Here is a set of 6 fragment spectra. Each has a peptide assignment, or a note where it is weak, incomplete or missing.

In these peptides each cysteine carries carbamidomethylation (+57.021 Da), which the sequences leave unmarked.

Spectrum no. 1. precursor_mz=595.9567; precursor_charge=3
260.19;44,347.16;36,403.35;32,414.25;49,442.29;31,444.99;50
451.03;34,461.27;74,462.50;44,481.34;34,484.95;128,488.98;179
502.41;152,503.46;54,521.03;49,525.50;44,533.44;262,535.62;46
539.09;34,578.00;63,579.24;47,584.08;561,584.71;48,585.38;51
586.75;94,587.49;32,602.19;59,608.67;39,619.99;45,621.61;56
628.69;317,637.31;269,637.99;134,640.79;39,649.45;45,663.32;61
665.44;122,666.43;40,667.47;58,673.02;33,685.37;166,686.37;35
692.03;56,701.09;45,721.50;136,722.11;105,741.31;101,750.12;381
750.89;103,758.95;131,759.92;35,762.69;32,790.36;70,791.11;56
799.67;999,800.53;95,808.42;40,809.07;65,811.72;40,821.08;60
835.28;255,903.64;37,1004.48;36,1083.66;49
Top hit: VAVGWATPTGT[+79.9663]GFNSLK
How sure: 85%
Next best: VAVGWATPT[+79.9663]GTGFNSLK [10%]
The doubt is over which residue is modified.
Theoretical neutral mass: 1784.8499 Da; Mass error: -0.9 ppm
Labelled peaks for the first candidate:
260.19;44 (y2),347.16;36 (y3),403.35;32 (y8-H3PO4^2),414.25;49 (?),442.29;31 (b9^2),444.99;50 (?)
451.03;34 (?),461.27;74 (y4),462.50;44 (?),481.34;34 (?),484.95;128 (?),488.98;179 (?)
502.41;152 (y10-H3PO4^2),503.46;54 (?),521.03;49 (?),525.50;44 (?),533.44;262 (?),535.62;46 (?)
539.09;34 (?),578.00;63 (?),579.24;47 (?),584.08;561 (b6),584.71;48 (?),585.38;51 (?)
586.75;94 (?),587.49;32 (?),602.19;59 (?),608.67;39 (?),619.99;45 (?),621.61;56 (?)
628.69;317 (y12-H2O^2 or y12-NH3^2),637.31;269 (y12^2),637.99;134 (?),640.79;39 (?),649.45;45 (?),663.32;61 (b13^2)
665.44;122 (y6),666.43;40 (y6 M+1),667.47;58 (?),673.02;33 (?),685.37;166 (b7),686.37;35 (b7 M+1)
692.03;56 (?),701.09;45 (?),721.50;136 (y13-H2O^2),722.11;105 (?),741.31;101 (?),750.12;381 (y14-H2O^2)
750.89;103 (?),758.95;131 (y14^2),759.92;35 (?),762.69;32 (?),790.36;70 (?),791.11;56 (?)
799.67;999 (y15-H2O^2),800.53;95 (?),808.42;40 (y15^2),809.07;65 (?),811.72;40 (?),821.08;60 (?)
835.28;255 (?),903.64;37 (?),1004.48;36 (y9),1083.66;49 (?)

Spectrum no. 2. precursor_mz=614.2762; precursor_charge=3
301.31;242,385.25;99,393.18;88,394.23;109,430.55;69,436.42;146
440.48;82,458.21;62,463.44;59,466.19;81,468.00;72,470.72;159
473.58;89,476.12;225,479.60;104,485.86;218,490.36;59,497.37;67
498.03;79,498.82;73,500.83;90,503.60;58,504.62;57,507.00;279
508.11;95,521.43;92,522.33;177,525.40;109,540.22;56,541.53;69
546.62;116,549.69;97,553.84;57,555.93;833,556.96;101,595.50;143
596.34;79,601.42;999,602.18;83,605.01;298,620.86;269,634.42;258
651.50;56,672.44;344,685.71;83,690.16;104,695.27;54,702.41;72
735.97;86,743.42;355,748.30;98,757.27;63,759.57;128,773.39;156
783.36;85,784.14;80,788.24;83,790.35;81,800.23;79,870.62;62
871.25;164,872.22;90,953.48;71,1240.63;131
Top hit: SAM[+15.9949]ST[+79.9663]PAEVQAAPLDTR
How sure: 70%
Next best: SAM[+15.9949]S[+79.9663]TPAEVQAAPLDTR [15%]; S[+79.9663]AM[+15.9949]STPAEVQAAPLDTR [10%]
The doubt is over which residue is modified.
Labelled peaks for the first candidate:
301.31;242 (y5^2),385.25;99 (?),393.18;88 (b4),394.23;109 (?),430.55;69 (?),436.42;146 (y8^2 or b8^2)
440.48;82 (?),458.21;62 (?),463.44;59 (?),466.19;81 (?),468.00;72 (?),470.72;159 (?)
473.58;89 (?),476.12;225 (b5-H3PO4),479.60;104 (?),485.86;218 (y9^2 or b9^2),490.36;59 (?),497.37;67 (?)
498.03;79 (?),498.82;73 (?),500.83;90 (b10-H3PO4^2),503.60;58 (?),504.62;57 (?),507.00;279 (?)
508.11;95 (?),521.43;92 (?),522.33;177 (?),525.40;109 (?),540.22;56 (?),541.53;69 (?)
546.62;116 (?),549.69;97 (b10^2),553.84;57 (?),555.93;833 (?),556.96;101 (?),595.50;143 (?)
596.34;79 (?),601.42;999 (y5),602.18;83 (?),605.01;298 (?),620.86;269 (?),634.42;258 (y12^2)
651.50;56 (?),672.44;344 (y6),685.71;83 (?),690.16;104 (?),695.27;54 (?),702.41;72 (?)
735.97;86 (?),743.42;355 (y7),748.30;98 (?),757.27;63 (?),759.57;128 (y14-H2O^2),773.39;156 (b8-H3PO4)
783.36;85 (b15^2),784.14;80 (?),788.24;83 (?),790.35;81 (?),800.23;79 (?),870.62;62 (?)
871.25;164 (b8),872.22;90 (b8 M+1),953.48;71 (?),1240.63;131 (b12)

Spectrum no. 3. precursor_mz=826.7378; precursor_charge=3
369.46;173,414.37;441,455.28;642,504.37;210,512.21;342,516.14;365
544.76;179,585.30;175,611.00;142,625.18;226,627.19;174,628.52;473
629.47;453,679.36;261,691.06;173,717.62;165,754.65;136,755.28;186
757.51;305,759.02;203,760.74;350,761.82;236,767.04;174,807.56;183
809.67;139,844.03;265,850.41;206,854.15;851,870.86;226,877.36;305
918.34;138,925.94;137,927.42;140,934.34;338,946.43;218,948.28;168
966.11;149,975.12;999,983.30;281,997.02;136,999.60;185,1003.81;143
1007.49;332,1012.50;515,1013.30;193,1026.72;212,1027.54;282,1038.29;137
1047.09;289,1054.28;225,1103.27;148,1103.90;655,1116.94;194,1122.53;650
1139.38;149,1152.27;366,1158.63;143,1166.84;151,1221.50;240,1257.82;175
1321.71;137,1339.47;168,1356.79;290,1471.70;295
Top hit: EWQAGSLGSGANVVDPLATLGS[+79.9663]LR
How sure: 90%
Theoretical neutral mass: 2477.1952 Da; Mass error: -1.5 ppm
Labelled peaks:
369.46;173 (?),414.37;441 (?),455.28;642 (y3),504.37;210 (y9^2),512.21;342 (y4),516.14;365 (?)
544.76;179 (?),585.30;175 (?),611.00;142 (?),625.18;226 (y5),627.19;174 (?),628.52;473 (?)
629.47;453 (?),679.36;261 (?),691.06;173 (?),717.62;165 (?),754.65;136 (?),755.28;186 (b7-NH3)
757.51;305 (?),759.02;203 (?),760.74;350 (?),761.82;236 (?),767.04;174 (?),807.56;183 (?)
809.67;139 (?),844.03;265 (?),850.41;206 (?),854.15;851 (y17^2),870.86;226 (?),877.36;305 (b18^2)
918.34;138 (?),925.94;137 (?),927.42;140 (b19^2),934.34;338 (?),946.43;218 (?),948.28;168 (?)
966.11;149 (?),975.12;999 (b20-H2O^2),983.30;281 (?),997.02;136 (?),999.60;185 (?),1003.81;143 (?)
1007.49;332 (y9),1012.50;515 (b21^2),1013.30;193 (?),1026.72;212 (?),1027.54;282 (?),1038.29;137 (?)
1047.09;289 (b22-H3PO4^2),1054.28;225 (?),1103.27;148 (?),1103.90;655 (?),1116.94;194 (?),1122.53;650 (y10)
1139.38;149 (?),1152.27;366 (b23^2),1158.63;143 (b12),1166.84;151 (?),1221.50;240 (y11),1257.82;175 (?)
1321.71;137 (?),1339.47;168 (?),1356.79;290 (b14),1471.70;295 (b15)

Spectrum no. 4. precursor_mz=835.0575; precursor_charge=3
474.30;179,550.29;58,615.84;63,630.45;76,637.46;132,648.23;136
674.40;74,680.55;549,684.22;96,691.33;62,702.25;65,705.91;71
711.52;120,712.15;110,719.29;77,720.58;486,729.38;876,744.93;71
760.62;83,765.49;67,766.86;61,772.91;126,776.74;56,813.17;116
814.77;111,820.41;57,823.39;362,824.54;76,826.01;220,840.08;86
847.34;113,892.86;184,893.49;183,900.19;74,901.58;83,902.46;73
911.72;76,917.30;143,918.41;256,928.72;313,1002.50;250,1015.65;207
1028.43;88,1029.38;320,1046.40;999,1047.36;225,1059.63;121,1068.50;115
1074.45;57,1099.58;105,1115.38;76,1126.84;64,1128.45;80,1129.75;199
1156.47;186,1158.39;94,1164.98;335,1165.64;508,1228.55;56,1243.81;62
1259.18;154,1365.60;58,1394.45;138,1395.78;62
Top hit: GNSQNFAQAQPTTLQS[+79.9663]LYDLAR
How sure: 75%
Next best: GNSQNFAQAQPTT[+79.9663]LQSLYDLAR [15%]; GNSQNFAQAQPTTLQSLY[+79.9663]DLAR [5%]
The doubt is over which residue is modified.
Labelled peaks for the first candidate:
474.30;179 (y4),550.29;58 (?),615.84;63 (?),630.45;76 (?),637.46;132 (y5),648.23;136 (b6)
674.40;74 (?),680.55;549 (y12-H3PO4^2 or y11^2),684.22;96 (?),691.33;62 (a7),702.25;65 (b7-NH3),705.91;71 (?)
711.52;120 (?),712.15;110 (?),719.29;77 (b7),720.58;486 (?),729.38;876 (y12^2),744.93;71 (?)
760.62;83 (?),765.49;67 (?),766.86;61 (?),772.91;126 (?),776.74;56 (?),813.17;116 (?)
814.77;111 (?),820.41;57 (?),823.39;362 (?),824.54;76 (?),826.01;220 (?),840.08;86 (?)
847.34;113 (b8),892.86;184 (y15^2),893.49;183 (?),900.19;74 (?),901.58;83 (?),902.46;73 (?)
911.72;76 (?),917.30;143 (y7),918.41;256 (b9),928.72;313 (y16^2),1002.50;250 (?),1015.65;207 (b18^2)
1028.43;88 (b10-H2O or y8-NH3),1029.38;320 (b10-NH3),1046.40;999 (b10),1047.36;225 (b10 M+1),1059.63;121 (?),1068.50;115 (?)
1074.45;57 (?),1099.58;105 (?),1115.38;76 (?),1126.84;64 (?),1128.45;80 (?),1129.75;199 (b20^2)
1156.47;186 (?),1158.39;94 (y9),1164.98;335 (b21^2),1165.64;508 (?),1228.55;56 (?),1243.81;62 (?)
1259.18;154 (?),1365.60;58 (?),1394.45;138 (?),1395.78;62 (?)

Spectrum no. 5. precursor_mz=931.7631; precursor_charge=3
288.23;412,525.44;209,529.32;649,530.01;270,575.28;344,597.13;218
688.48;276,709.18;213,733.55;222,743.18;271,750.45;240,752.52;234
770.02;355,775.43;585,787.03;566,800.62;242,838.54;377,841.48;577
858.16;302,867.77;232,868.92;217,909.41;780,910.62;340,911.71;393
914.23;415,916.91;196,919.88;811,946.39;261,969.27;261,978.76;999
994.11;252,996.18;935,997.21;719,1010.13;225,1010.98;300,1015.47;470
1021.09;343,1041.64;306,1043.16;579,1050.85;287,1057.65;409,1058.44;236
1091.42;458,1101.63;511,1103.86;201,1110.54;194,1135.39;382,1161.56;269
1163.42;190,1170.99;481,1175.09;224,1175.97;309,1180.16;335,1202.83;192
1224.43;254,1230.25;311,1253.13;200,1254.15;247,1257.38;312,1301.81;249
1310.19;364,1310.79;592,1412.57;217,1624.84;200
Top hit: DPLGAAALEASPGASM[+15.9949]GGS[+79.9663]PGQSLSAEIR
How sure: 70%
Next best: DPLGAAALEAS[+79.9663]PGASM[+15.9949]GGSPGQSLSAEIR [15%]; DPLGAAALEASPGAS[+79.9663]M[+15.9949]GGSPGQSLSAEIR [15%]
The doubt is over which residue is modified.
Labelled peaks for the first candidate:
288.23;412 (y2),525.44;209 (b6),529.32;649 (y10^2),530.01;270 (?),575.28;344 (y5),597.13;218 (?)
688.48;276 (y6),709.18;213 (b8),733.55;222 (?),743.18;271 (y14^2),750.45;240 (?),752.52;234 (?)
770.02;355 (?),775.43;585 (y7),787.03;566 (y15^2),800.62;242 (?),838.54;377 (b9),841.48;577 (?)
858.16;302 (?),867.77;232 (?),868.92;217 (?),909.41;780 (b10),910.62;340 (?),911.71;393 (?)
914.23;415 (?),916.91;196 (?),919.88;811 (?),946.39;261 (b21^2),969.27;261 (?),978.76;999 (y20^2)
994.11;252 (y21-H3PO4^2),996.18;935 (?),997.21;719 (?),1010.13;225 (b22^2),1010.98;300 (?),1015.47;470 (?)
1021.09;343 (?),1041.64;306 (?),1043.16;579 (y21^2),1050.85;287 (y22-H3PO4^2),1057.65;409 (y10),1058.44;236 (?)
1091.42;458 (?),1101.63;511 (?),1103.86;201 (?),1110.54;194 (?),1135.39;382 (y23^2),1161.56;269 (y24-H2O^2)
1163.42;190 (?),1170.99;481 (y24^2),1175.09;224 (?),1175.97;309 (?),1180.16;335 (b26-H2O^2),1202.83;192 (?)
1224.43;254 (y11),1230.25;311 (?),1253.13;200 (?),1254.15;247 (?),1257.38;312 (?),1301.81;249 (?)
1310.19;364 (b28^2),1310.79;592 (?),1412.57;217 (?),1624.84;200 (?)

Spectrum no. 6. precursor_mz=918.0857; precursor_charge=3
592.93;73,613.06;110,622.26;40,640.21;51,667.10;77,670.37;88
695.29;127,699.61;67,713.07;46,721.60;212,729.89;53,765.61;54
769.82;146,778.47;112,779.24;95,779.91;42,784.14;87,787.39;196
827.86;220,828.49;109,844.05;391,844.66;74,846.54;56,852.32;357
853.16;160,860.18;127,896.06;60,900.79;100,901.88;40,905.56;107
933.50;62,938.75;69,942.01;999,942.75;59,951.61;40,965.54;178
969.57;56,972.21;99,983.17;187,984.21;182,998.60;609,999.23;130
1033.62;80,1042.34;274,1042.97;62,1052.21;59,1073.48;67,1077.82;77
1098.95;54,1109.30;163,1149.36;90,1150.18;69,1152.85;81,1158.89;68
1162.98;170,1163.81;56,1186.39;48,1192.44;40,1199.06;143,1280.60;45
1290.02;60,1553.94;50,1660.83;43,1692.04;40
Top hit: GVSLAELSLIDPATIDSERS[+79.9663]S[+79.9663]FER
How sure: 25%
Next best: GVSLAELSLIDPAT[+79.9663]IDSERSS[+79.9663]FER [20%]; GVSLAELSLIDPAT[+79.9663]IDSERS[+79.9663]SFER [20%]; GVSLAELSLIDPATIDS[+79.9663]ERSS[+79.9663]FER [10%]
The doubt is over which residue is modified.
Labelled peaks for the first candidate:
592.93;73 (?),613.06;110 (?),622.26;40 (?),640.21;51 (?),667.10;77 (?),670.37;88 (b7)
695.29;127 (y17^3 or y11-H3PO4^2),699.61;67 (?),713.07;46 (?),721.60;212 (?),729.89;53 (?),765.61;54 (?)
769.82;146 (?),778.47;112 (?),779.24;95 (?),779.91;42 (?),784.14;87 (?),787.39;196 (?)
827.86;220 (y13^2),828.49;109 (?),844.05;391 (?),844.66;74 (?),846.54;56 (?),852.32;357 (b9-H2O)
853.16;160 (b9-H2O M+1),860.18;127 (?),896.06;60 (?),900.79;100 (?),901.88;40 (?),905.56;107 (?)
933.50;62 (?),938.75;69 (?),942.01;999 (y15^2),942.75;59 (?),951.61;40 (?),965.54;178 (b10-H2O)
969.57;56 (?),972.21;99 (y7-H3PO4),983.17;187 (?),984.21;182 (?),998.60;609 (y16^2),999.23;130 (?)
1033.62;80 (?),1042.34;274 (y17^2),1042.97;62 (?),1052.21;59 (?),1073.48;67 (?),1077.82;77 (?)
1098.95;54 (?),1109.30;163 (?),1149.36;90 (?),1150.18;69 (?),1152.85;81 (?),1158.89;68 (?)
1162.98;170 (y19^2),1163.81;56 (?),1186.39;48 (?),1192.44;40 (?),1199.06;143 (?),1280.60;45 (b23-H2O^2)
1290.02;60 (?),1553.94;50 (?),1660.83;43 (?),1692.04;40 (?)

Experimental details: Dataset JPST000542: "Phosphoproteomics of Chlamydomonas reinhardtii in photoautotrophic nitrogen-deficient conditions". The study asks which phosphorylation events depend on the kinase TAR1 in Chlamydomonas reinhardtii under photoautotrophic nitrogen-deficient conditions with air containing 5% CO2. Wild type, the tar1-1 mutant and a third line (C1, probably a complemented line) were sampled at 0, 0.5 and 6 h, with four replicates each, for phosphoproteomics. Cleaved with trypsin. The instrument used was LTQ Orbitrap. Fragment masses are of low resolution, good to about 0.5 m/z.